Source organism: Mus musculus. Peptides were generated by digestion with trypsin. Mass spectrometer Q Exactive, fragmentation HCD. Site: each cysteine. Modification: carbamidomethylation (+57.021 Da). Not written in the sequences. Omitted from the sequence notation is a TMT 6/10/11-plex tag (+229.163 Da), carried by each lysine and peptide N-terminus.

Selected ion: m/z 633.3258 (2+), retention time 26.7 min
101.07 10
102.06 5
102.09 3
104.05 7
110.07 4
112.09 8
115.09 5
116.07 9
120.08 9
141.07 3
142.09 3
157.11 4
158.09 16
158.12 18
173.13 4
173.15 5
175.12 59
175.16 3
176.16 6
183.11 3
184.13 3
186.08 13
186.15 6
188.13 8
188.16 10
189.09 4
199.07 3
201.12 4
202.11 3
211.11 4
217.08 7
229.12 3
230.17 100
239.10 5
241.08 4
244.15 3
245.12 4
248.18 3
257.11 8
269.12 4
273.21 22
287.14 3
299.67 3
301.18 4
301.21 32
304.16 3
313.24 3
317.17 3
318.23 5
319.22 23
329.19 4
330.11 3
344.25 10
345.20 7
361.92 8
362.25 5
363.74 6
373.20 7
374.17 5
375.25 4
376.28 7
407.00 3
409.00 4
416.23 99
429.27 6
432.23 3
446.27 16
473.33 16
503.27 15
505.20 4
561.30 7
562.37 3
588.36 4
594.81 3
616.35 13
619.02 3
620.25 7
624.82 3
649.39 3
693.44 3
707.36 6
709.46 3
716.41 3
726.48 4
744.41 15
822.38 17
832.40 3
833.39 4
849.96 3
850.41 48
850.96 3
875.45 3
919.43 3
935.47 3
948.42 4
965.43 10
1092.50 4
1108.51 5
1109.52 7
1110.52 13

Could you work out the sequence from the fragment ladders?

The precursor appears at m/z 633.3258 with charge 2+; its neutral mass is 1264.637 Da.

The y ladder begins at 19.018 (water plus a proton) and is read from the C-terminus:
y1 175.12: +156.10 = R
y2 304.16: +129.04 = E
y 850.41: +546.25 = a gap (residues unknown)
y 965.43: +115.02 = maybe D
Final y -> MH+: 300.21 = A with the terminal +229.16

With a proton (1.007) as the starting point, the b ladder from the N-terminus reads:
b1 301.21: +300.20 = A with the terminal +229.16
b2 416.23: +115.02 = maybe D
b3 503.27: +87.04 = S
b4 616.35: +113.08 = L/I
b5 744.41: +128.06 = Q
b6 875.45: +131.04 = M
How far from the last b ion to MH+ minus water? 372.18 = a gap (residues unknown)

Across the two ladders, b 875.45 to the complement of y 304.16: 87.04 = S

That gives A[115.02]SLQMSER; these steps do not settle the rest. Mass does not tell L from I, so L stands for either.

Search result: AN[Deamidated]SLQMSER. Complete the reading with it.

115.02: N[Deamidated], 115.027 by calculation
The peptide's calculated mass is 1264.628 Da.

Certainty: fairly confident
Fragment matches: 230.17 (tag ion), 416.23 (b(2)), 175.12 (y(1)), 850.41 (y(7)), 301.21 (b(1)), 273.21 (a(1)), 158.09 (y(1)-NH3), 503.27 (b(3)), 744.41 (b(5)), 616.35 (b(4)), 101.07 (imm. Q), 965.43 (y(8)), 112.09 (imm. R-NH3), 217.08 (internal SE), 104.05 (imm. M), 102.06 (imm. E), 374.17 (y(3)-NH3), 201.12 (internal SL), 157.11 (y(1)-H2O), 588.36 (a(4)), 505.20 (y(4)-NH3), 189.09 (internal SE-CO), 173.13 (internal SL-CO), 304.16 (y(2)), 832.40 (y(7)-H2O), 875.45 (b(6)), 716.41 (a(5)), 287.14 (y(2)-NH3), 199.07 (internal SE-H2O), 183.11 (internal SL-H2O)